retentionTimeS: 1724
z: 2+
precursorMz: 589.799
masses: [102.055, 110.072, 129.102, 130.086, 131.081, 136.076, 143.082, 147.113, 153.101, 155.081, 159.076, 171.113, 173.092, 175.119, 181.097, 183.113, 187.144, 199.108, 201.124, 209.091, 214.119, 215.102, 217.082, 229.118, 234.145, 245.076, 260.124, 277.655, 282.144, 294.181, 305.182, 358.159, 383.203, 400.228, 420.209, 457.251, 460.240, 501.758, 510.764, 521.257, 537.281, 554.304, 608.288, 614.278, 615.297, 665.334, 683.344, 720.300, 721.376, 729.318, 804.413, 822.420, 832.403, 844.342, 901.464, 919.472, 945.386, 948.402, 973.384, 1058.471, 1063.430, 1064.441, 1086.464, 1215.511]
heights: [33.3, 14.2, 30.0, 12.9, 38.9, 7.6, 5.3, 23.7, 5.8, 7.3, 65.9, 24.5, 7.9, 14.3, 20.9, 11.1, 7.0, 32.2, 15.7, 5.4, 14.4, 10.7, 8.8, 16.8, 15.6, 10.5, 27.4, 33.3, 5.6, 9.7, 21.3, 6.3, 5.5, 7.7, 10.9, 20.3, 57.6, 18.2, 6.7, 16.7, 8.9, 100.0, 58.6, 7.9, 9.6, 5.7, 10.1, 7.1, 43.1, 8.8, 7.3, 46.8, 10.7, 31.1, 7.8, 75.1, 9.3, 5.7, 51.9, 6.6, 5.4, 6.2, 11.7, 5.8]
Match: SATPTLSTDASK (0.99)
Modifications: none; Intensity explained: 59%; Cleavages seen: 10 of 11; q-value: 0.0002; Protein: General transcription factor IIF subunit 1 (TfIIFalpha, Q05913); Residues: 455-466; Measured neutral mass: 1177.583 Da
Peak identities:
mz,ion
129.102,y1-H2O
130.086,y1-NH3
131.081,a2
147.113,y1
155.081,internal AT-H2O
159.076,b2
171.113,internal TP-CO
173.092,internal AT
181.097,internal TP-H2O
183.113,internal LS-H2O
199.108,internal TP
201.124,internal LS
217.082,internal TD
234.145,y2
260.124,b3
305.182,y3
420.209,y4
460.240,y9++
501.758,y10-H2O++
510.764,y10++
521.257,y5
537.281,y11-H2O++
608.288,y6
615.297,internal PTLSTD
721.376,y7
804.413,y8-H2O
822.420,y8
901.464,y9-H2O
919.472,y9

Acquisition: Sample: Drosophila melanogaster. Peptides were generated by digestion with trypsin. Setup: Q Exactive, HCD.